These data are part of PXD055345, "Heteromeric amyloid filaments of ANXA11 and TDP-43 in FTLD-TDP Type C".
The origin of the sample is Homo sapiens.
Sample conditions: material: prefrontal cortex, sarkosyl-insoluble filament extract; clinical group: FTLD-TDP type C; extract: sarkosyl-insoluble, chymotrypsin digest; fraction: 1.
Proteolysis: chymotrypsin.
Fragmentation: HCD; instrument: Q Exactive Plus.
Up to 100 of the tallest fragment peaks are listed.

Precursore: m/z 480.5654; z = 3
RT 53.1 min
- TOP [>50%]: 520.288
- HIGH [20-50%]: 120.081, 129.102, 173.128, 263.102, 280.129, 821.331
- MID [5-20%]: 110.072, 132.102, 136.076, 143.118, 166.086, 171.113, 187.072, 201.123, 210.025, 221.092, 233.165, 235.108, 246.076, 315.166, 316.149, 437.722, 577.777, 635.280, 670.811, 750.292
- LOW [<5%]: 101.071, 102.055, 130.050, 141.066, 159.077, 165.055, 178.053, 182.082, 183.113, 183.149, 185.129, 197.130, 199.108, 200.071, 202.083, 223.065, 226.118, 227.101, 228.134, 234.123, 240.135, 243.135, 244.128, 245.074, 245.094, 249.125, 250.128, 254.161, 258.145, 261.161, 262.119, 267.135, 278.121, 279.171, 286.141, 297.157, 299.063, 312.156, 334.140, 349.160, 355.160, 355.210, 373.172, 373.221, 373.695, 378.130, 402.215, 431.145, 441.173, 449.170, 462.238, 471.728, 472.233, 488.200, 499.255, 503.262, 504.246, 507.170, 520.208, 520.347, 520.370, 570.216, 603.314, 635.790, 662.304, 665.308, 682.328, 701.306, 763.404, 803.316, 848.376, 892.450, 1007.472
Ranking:
1) VAN[+0.9840]FDEKDPRTF: 99%
PTMs: deamidation on N3
Formula: C64H94N16O22
Source protein: Rab GDP dissociation inhibitor beta (GDI2, P50395)
Location: 147-158
Neutral mass: 1438.674 Da
Residues the ladder does not order: K7-D8, P9-R10
Peaks accounted for:
| m/z | ion |
|---|---|
| 166.086 | y1 |
| 267.135 | y2 |
| 520.288 | y4 |
| 763.404 | y6 |
| 892.450 | y7 |
| 1007.472 | y8 |
| 504.246 | y8(2+) |
| 577.777 | y9(2+) |
| 635.280 | y10(2+) |
| 670.811 | y11(2+) |
| 171.113 | b2 |
| 286.141 | b3 |
| 249.125 | y2-H2O |
| 503.262 | y4-NH3 |
| 373.695 | y6-NH3(2+) |
| 437.722 | y7-H2O(2+) |
| 662.304 | y11-NH3(2+) |
| 143.118 | a2 |
| 258.145 | a3 |
| 334.140 | internal AN[+0.9840]F |
| 355.160 | internal DEK-H2O |
| 355.210 | internal PRT |
| 373.172 | internal DEK |
| 378.130 | internal N[+0.9840]FD |
| 449.170 | internal AN[+0.9840]FD |
| 488.200 | internal DEKD |
| 507.170 | internal N[+0.9840]FDE |
| 102.055 | imm. E |
| 120.081 | imm. F |